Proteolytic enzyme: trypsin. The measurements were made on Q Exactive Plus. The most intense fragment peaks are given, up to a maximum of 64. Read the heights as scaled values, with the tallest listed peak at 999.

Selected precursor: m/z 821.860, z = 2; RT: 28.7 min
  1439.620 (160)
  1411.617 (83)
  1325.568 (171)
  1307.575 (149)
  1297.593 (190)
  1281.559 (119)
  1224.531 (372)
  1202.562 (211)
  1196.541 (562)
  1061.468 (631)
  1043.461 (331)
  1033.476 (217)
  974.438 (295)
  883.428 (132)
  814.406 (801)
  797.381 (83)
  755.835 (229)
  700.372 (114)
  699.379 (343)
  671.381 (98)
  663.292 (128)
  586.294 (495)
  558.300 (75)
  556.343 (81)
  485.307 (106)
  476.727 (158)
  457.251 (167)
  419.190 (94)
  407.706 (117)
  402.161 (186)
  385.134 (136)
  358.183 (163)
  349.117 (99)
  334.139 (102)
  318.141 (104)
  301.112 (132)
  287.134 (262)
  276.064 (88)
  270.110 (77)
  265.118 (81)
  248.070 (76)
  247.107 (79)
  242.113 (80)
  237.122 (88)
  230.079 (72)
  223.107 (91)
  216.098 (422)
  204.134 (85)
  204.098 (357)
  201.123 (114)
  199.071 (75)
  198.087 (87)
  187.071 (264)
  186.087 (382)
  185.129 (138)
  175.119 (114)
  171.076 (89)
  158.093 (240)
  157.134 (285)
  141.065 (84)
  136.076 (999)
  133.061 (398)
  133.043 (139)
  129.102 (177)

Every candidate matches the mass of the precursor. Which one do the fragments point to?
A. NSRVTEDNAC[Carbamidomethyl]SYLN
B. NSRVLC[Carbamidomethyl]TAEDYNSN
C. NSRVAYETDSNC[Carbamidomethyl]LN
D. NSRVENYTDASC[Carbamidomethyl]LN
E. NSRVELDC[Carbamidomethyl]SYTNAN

Which one? E, NSRVELDC[Carbamidomethyl]SYTNAN.

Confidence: 0.99
Peak labels: immonium C(cam) = 133.043; y1 = 133.061; immonium Y = 136.076; y2-18 = 186.087; y2-17 = 187.071; int TN-18 = 198.087; y2 = 204.098; int TN = 216.098; int YT-28 = 237.122; int YT-18 = 247.107; int C[Carbamidomethyl]S = 248.070; int YT = 265.118; int DC[Carbamidomethyl] = 276.064; int TNA = 287.134; y3-17 = 301.112; y3 = 318.141; b3 = 358.183; y4-17 = 402.161; b7^2+ = 407.706; y4 = 419.190; b4 = 457.251; a5 = 558.300; b5 = 586.294; b11^2+ = 663.292; a6 = 671.381; b6 = 699.379; b13^2+ = 755.835; b7-17 = 797.381; b7 = 814.406; b8 = 974.438; a9 = 1033.476; b9-18 = 1043.461; b9 = 1061.468; a10 = 1196.541; b10 = 1224.531; b11-18 = 1307.575; b11 = 1325.568; b12 = 1439.620